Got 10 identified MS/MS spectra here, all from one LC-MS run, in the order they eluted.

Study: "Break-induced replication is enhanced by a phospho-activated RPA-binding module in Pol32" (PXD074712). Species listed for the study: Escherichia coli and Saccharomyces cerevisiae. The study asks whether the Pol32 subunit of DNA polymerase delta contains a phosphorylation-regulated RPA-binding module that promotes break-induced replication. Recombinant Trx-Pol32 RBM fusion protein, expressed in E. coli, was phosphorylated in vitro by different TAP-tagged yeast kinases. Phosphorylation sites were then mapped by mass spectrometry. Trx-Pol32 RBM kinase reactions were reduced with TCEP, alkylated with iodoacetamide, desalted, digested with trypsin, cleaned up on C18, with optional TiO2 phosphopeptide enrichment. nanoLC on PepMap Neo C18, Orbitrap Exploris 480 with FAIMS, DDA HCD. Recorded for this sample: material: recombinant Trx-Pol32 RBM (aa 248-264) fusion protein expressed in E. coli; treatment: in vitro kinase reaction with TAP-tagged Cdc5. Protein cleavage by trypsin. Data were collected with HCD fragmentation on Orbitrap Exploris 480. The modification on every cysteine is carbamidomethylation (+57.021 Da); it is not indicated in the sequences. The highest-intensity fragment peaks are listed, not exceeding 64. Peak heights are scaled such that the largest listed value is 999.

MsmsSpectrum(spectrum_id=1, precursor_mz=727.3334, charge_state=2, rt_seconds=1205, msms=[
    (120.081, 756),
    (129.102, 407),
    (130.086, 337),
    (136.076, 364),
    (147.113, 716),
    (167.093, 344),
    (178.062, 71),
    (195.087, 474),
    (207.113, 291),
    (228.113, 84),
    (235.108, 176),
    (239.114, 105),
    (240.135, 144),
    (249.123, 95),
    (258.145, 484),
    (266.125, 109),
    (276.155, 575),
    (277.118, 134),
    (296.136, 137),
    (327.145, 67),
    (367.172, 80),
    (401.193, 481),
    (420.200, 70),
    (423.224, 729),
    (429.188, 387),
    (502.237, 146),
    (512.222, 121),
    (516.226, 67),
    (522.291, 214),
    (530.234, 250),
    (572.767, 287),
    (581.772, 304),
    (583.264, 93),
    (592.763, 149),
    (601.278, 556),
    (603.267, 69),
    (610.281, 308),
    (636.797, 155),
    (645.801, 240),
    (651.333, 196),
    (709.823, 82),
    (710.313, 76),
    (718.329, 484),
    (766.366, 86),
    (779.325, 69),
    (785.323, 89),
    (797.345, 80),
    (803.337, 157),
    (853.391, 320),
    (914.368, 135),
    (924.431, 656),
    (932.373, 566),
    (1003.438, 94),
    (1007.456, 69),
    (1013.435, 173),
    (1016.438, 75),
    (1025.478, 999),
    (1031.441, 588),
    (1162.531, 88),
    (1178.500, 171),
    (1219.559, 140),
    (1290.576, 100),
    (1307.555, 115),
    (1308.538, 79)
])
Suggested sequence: YAGHTASDEVFEK (99%)
Modified residues: none
Explained intensity: 92%
Bond coverage: 12 of 12
Source protein: Tol-Pal system protein TolB (tolB, P0A857)
Residues: 143-155
Peak assignments:
y1+	147.113
y2+	276.155
y3+	423.224
y4+	522.291
y5+	651.333
y6+	766.366
y7+	853.391
y8+	924.431
y9+	1025.478
y10+	1162.531
y10++	581.772
y11+	1219.559
y11++	610.281
y12++	645.801
b2+	235.108
b4+	429.188
b5+	530.234
b6+	601.278
b8+	803.337
b9+	932.373
b10+	1031.441
b10++	516.226
b11+	1178.500
b12+	1307.555
y1-H2O+	129.102
y1-NH3+	130.086
y2-H2O+	258.145
y10-H2O++	572.767
y12-H2O++	636.797
b5-H2O+	512.222
b6-H2O+	583.264
b8-H2O+	785.323
b9-H2O+	914.368
b10-H2O+	1013.435
a2+	207.113
a4+	401.193
a5+	502.237
prec-H2O++	718.329
internal GH-CO	167.093
internal GH	195.087
internal HT	239.114
internal FE-CO	249.123
internal AGH	266.125
internal FE	277.118
internal GHT	296.136
internal AGHT	367.172
imm F	120.081
imm Y	136.076

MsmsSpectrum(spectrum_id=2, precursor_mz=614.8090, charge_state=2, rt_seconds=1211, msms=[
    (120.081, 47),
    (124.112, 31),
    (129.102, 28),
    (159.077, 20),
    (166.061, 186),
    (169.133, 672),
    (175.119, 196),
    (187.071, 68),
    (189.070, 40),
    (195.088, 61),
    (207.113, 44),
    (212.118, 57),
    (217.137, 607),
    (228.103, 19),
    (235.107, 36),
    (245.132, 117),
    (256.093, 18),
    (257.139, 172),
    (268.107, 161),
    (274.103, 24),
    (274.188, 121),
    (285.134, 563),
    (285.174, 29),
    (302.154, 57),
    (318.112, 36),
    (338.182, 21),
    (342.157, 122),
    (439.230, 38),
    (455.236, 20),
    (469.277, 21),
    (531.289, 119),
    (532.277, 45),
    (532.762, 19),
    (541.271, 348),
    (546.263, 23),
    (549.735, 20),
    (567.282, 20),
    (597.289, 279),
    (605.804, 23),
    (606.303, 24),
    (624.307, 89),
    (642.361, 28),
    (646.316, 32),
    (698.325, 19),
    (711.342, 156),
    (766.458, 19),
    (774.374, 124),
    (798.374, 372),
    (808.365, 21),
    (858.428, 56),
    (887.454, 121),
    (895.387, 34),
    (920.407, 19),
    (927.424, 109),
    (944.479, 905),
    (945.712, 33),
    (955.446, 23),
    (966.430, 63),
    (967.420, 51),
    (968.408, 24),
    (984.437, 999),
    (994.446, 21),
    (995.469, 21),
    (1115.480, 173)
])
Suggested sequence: FHGLQDQEVR (99%)
Modified residues: none
Explained intensity: 37%
Bond coverage: 8 of 9
Source protein: Lysine--tRNA ligase, heat inducible (lysU, P0A8N6)
Residues: 157-166
Peak assignments:
y1+	175.119
y2+	274.188
y4+	531.289
y5+	646.316
y6+	774.374
y7+	887.454
y8+	944.479
y9++	541.271
b2+	285.134
b3+	342.157
b4+	455.236
b6+	698.325
y9-NH3++	532.762
b7-H2O+	808.365
a2+	257.139
prec-H2O++	605.804
imm F	120.081
prec-H2O++ isotope	606.303

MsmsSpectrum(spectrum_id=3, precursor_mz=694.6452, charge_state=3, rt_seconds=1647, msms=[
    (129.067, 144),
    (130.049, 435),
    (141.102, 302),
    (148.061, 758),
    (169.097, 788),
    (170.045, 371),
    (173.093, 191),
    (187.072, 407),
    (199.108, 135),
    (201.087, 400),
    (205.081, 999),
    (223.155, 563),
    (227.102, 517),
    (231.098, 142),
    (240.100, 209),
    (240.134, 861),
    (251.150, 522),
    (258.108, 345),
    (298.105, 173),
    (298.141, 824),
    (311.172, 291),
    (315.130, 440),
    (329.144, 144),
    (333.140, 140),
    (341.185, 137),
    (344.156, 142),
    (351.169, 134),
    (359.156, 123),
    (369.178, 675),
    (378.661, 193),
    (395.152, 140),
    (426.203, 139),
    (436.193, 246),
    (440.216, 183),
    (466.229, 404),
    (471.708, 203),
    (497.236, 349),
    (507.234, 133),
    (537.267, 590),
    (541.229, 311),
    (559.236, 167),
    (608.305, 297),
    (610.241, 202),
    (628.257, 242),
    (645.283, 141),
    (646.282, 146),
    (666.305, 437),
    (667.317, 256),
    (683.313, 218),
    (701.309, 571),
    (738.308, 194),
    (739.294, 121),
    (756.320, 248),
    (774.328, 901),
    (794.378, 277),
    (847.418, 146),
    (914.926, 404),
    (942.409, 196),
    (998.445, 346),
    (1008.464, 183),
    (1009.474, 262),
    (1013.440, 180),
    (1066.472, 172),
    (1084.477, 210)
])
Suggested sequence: EATEQSQPAAAPEAPAAEQGE (99%)
Modified residues: none
Explained intensity: 57%
Bond coverage: 10 of 20
Source protein: Polyribonucleotide nucleotidyltransferase (pnp, Q8X9M3)
Residues: 691-711
Peak assignments:
y1+	148.061
y2+	205.081
y3+	333.140
y7+	701.309
y10+	998.445
b2+	201.087
b5+	559.236
b7+	774.328
b9+	942.409
b10+	1013.440
b11+	1084.477
y1-H2O+	130.049
y2-H2O+	187.072
y3-H2O+	315.130
b5-H2O+	541.229
b6-H2O+	628.257
b7-H2O+	756.320
b11-H2O+	1066.472
a2+	173.093
internal PAA	240.134
internal APE	298.141
internal PAAA	311.172
internal AEQ	329.144
internal QSQ	344.156
internal TEQ	359.156
internal AAPE	369.178
internal PEAPA	466.229
internal PAAEQ	497.236
internal PAAAPE	537.267

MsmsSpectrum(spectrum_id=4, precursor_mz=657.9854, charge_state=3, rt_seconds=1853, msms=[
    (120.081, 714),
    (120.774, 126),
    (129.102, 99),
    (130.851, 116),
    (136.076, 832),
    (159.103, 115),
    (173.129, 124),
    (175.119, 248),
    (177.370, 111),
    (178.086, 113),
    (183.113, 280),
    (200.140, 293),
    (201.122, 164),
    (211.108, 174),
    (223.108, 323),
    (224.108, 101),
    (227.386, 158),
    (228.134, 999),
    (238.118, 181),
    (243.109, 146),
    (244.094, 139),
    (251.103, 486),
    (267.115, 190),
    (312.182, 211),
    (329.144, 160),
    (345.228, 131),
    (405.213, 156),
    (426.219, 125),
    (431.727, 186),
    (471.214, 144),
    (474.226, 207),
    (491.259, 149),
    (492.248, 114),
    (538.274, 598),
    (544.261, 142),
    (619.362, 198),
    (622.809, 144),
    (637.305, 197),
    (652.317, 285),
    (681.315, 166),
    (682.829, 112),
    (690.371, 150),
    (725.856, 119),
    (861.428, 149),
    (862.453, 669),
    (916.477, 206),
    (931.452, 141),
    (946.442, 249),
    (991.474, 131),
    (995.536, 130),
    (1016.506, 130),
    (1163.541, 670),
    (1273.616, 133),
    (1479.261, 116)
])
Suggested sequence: YSISASTVGDEPLNPEHR (90%)
Modified residues: none
Explained intensity: 39%
Bond coverage: 8 of 17
Source protein: Glucans biosynthesis glucosyltransferase H (mdoH, P62518)
Residues: 226-243
Peak assignments:
y1+	175.119
y2+	312.182
y4+	538.274
y5+	652.317
y7+	862.453
y7++	431.727
y10+	1163.541
y13++	725.856
y16++	861.428
b2+	251.103
y11-H2O++	622.809
a2+	223.108
imm Y	136.076

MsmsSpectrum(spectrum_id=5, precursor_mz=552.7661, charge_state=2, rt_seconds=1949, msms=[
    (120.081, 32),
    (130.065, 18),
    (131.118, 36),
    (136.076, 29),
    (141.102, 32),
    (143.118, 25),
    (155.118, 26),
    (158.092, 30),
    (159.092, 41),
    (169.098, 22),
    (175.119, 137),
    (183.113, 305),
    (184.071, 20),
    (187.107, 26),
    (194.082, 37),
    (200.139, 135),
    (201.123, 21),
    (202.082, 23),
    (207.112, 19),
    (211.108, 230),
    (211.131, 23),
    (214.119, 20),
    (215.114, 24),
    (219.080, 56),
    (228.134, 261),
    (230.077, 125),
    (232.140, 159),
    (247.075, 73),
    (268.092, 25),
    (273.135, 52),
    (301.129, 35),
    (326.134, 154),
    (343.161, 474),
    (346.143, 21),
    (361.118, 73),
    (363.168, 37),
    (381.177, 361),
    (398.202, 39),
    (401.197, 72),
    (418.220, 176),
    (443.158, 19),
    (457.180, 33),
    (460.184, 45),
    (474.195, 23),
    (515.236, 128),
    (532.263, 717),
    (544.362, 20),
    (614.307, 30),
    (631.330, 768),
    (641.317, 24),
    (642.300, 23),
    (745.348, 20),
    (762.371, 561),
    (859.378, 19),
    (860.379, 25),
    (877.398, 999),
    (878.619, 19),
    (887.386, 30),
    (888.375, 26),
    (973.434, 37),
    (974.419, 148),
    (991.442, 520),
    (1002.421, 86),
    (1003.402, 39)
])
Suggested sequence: LNDMVNWGR (99%)
Modified residues: none
Explained intensity: 81%
Bond coverage: 8 of 8
Source protein: NADH-quinone oxidoreductase subunit B (nuoB, P0AFC9)
Residues: 42-50
Peak assignments:
y1+	175.119
y2+	232.140
y3+	418.220
y4+	532.263
y5+	631.330
y6+	762.371
y7+	877.398
y8+	991.442
b2+	228.134
b3+	343.161
y1-NH3+	158.092
y2-NH3+	215.114
y3-NH3+	401.197
y4-NH3+	515.236
y5-NH3+	614.307
y6-NH3+	745.348
y7-NH3+	860.379
y8-H2O+	973.434
y8-NH3+	974.419
b2-NH3+	211.108
b3-NH3+	326.134
b4-NH3+	457.180
a2+	200.139
internal ND-CO	202.082
internal VN	214.119
internal DM-CO	219.080
internal ND	230.077
internal DM	247.075
internal NW-CO	273.135
internal NW	301.129
internal DMV	346.143
internal NDM	361.118
internal NDMV	460.184
imm W	159.092

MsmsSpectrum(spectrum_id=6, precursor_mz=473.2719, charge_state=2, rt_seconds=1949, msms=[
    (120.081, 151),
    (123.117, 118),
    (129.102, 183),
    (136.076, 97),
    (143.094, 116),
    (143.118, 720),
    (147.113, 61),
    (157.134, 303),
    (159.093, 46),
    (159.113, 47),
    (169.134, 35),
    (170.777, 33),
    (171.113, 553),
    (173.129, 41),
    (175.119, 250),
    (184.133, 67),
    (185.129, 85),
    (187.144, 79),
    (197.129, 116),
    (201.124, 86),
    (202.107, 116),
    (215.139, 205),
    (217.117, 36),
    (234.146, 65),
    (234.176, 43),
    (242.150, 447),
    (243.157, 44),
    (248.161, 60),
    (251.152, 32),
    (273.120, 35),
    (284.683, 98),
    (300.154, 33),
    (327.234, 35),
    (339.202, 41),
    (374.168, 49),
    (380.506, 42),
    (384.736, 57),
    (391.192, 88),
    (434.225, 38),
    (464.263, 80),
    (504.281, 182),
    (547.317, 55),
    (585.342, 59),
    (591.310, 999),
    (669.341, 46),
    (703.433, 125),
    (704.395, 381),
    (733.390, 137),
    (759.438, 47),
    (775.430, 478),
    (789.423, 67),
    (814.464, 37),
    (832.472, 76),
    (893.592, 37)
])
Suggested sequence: GLAISLTDR (99%)
Modified residues: none
Explained intensity: 69%
Bond coverage: 6 of 8
Source protein: DNA polymerase III subunit alpha (dnaE, Q8X8X5)
Residues: 1083-1091
Peak assignments:
y1+	175.119
y3+	391.192
y4+	504.281
y5+	591.310
y6+	704.395
y7+	775.430
b2+	171.113
b3+	242.150
y2-NH3+	273.120
y3-NH3+	374.168
a2+	143.118
prec-H2O++	464.263
internal LA-CO	157.134
internal IS-CO	173.129
internal LA	185.129
internal LT-CO	187.144
internal LT-H2O	197.129
internal IS	201.124
internal LT	215.139

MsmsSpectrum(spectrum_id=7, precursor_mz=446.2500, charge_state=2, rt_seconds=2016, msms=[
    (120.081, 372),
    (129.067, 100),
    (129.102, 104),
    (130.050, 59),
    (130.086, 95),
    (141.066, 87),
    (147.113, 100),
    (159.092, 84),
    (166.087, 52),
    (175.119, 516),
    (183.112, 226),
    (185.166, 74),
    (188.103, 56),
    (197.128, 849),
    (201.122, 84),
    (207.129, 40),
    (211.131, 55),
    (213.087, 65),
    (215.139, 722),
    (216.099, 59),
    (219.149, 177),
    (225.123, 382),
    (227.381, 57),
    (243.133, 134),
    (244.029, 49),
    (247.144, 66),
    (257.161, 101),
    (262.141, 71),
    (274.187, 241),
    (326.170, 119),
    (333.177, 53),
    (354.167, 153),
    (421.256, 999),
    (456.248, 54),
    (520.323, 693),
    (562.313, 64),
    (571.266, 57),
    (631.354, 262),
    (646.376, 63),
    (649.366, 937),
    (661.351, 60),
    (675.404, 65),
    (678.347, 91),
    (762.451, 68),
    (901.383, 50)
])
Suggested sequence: ELEVFVR (99%)
Modified residues: none
Explained intensity: 66%
Bond coverage: 6 of 6
Source protein: Threonine--tRNA ligase (thrS, Q8XE27)
Residues: 276-282
Peak assignments:
y1+	175.119
y2+	274.187
y3+	421.256
y4+	520.323
y5+	649.366
y6+	762.451
b2+	243.133
y2-NH3+	257.161
y5-H2O+	631.354
b2-H2O+	225.123
b3-H2O+	354.167
a2+	215.139
internal VF-CO	219.149
internal VF	247.144
imm F	120.081

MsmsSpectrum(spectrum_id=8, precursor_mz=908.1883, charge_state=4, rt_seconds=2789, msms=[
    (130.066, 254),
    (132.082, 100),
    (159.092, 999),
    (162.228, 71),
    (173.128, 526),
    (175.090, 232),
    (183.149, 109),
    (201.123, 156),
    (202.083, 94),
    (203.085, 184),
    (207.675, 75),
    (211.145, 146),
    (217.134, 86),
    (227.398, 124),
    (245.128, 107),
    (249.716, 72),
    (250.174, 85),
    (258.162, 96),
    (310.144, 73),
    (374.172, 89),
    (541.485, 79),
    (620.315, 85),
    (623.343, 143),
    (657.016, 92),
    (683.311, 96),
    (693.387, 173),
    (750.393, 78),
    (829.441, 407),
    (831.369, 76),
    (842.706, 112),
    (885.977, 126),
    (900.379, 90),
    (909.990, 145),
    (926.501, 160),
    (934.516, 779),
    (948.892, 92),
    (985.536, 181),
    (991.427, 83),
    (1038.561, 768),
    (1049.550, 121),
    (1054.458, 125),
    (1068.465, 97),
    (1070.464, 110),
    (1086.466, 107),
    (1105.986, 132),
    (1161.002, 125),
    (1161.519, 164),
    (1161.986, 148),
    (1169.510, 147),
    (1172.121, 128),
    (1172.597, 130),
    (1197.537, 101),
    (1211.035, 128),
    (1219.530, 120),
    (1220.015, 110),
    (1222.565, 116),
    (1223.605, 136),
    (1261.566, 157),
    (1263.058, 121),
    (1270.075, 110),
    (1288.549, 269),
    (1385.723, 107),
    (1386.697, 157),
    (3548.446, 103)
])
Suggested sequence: MAEGPFPEHYEPFETPLGTNPLHPNVISNPAAR (90%)
Modified residues: none
Explained intensity: 33%
Bond coverage: 10 of 32
Source protein: Formate dehydrogenase-O major subunit (fdoG, P32176)
Residues: 842-874
Peak assignments:
y10+	1038.561
y13++	693.387
y14++	750.393
y16++	829.441
y17++	885.977
y18++	934.516
y18+++	623.343
y19+++	657.016
y20++	1049.550
b2+	203.085
b11+	1288.549
b22-NH3++	1219.530
a2+	175.090
internal FPE	374.172

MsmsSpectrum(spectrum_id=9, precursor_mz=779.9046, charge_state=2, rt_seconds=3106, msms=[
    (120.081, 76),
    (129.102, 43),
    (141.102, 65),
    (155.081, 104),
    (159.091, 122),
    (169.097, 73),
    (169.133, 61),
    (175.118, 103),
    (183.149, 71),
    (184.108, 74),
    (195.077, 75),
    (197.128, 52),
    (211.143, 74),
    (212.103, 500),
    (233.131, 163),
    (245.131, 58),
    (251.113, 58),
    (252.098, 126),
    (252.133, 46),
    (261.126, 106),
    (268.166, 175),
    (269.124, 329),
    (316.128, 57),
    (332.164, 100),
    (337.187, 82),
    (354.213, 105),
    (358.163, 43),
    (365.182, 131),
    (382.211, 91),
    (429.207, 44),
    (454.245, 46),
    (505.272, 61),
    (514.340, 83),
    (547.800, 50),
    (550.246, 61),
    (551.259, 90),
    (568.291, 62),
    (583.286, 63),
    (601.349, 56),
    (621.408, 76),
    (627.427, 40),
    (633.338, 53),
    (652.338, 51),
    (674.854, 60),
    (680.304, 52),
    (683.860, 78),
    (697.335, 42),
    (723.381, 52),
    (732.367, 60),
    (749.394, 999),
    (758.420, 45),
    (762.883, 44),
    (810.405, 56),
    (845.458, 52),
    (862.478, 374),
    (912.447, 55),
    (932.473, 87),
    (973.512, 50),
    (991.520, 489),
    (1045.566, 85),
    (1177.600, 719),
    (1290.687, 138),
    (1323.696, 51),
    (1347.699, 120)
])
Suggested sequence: NPGLWELPFGTTAR (99%)
Modified residues: none
Explained intensity: 75%
Bond coverage: 9 of 13
Source protein: NADH-quinone oxidoreductase subunit F (nuoF, P31979)
Residues: 258-271
Peak assignments:
y1+	175.118
y5+	505.272
y6+	652.338
y7+	749.394
y8+	862.478
y9+	991.520
y10+	1177.600
y11+	1290.687
y12+	1347.699
b2+	212.103
b3+	269.124
b4+	382.211
b5+	568.291
b6+	697.335
b7+	810.405
y7-NH3+	732.367
y8-NH3+	845.458
y9-H2O+	973.512
b2-NH3+	195.077
b3-H2O+	251.113
b3-NH3+	252.098
b4-NH3+	365.182
b5-NH3+	551.259
b6-NH3+	680.304
a2+	184.108
a4+	354.213
internal PG	155.081
internal LP-CO	183.149
internal LP	211.143
internal PGL	268.166
internal WE	316.128
internal PGLW	454.245
internal PGLWE	583.286
imm F	120.081
imm W	159.091

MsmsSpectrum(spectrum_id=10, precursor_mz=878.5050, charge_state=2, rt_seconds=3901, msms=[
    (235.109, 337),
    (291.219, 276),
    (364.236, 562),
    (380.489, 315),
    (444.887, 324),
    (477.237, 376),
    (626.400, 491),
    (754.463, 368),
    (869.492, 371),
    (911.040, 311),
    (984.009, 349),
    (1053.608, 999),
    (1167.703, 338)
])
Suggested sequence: SFLELIALDQPGLLAR (90%)
Modified residues: none
Explained intensity: 54%
Bond coverage: 6 of 15
Source protein: Bifunctional uridylyltransferase/uridylyl-removing enzyme (glnD, Q8X8Y6)
Residues: 815-830
Peak assignments:
y6+	626.400
y7+	754.463
y8+	869.492
y10+	1053.608
b2+	235.109
b4+	477.237